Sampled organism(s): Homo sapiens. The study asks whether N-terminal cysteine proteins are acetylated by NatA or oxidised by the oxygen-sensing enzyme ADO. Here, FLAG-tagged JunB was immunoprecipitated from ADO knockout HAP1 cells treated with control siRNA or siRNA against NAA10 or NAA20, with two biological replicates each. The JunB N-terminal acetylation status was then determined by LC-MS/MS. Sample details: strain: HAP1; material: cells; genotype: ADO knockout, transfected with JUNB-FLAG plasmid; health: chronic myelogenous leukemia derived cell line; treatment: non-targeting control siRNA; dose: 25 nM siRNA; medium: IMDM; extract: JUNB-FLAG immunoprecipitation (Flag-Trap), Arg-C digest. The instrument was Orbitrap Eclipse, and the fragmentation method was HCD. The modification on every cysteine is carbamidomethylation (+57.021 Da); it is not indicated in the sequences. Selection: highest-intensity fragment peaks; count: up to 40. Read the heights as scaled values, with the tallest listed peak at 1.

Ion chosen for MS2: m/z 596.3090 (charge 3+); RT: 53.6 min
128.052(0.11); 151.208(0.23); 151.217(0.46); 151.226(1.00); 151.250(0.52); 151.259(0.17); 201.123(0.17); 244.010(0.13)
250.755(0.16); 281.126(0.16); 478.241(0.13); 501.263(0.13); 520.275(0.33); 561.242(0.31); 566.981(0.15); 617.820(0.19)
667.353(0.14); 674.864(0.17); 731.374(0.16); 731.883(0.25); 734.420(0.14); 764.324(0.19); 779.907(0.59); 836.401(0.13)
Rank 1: DLPNIEVRLSDGTMAR (probable)
Calculated mass: 1785.9043 Da
Bond coverage: 4 of 15
Source protein: DNA (cytosine-5)-methyltransferase 1 (DNMT1, P26358)
Position in protein: 1438-1453
Precursor neutral mass: 1785.905 Da
Stretches of unproven order: D1-L2, N4-I5, E6-G12, T13-R16
Marked peaks: 478.241 is y4; 617.820 is y11++; 731.374 is y13++; 779.907 is y14++; 520.275 is y14+++; 201.123 is a2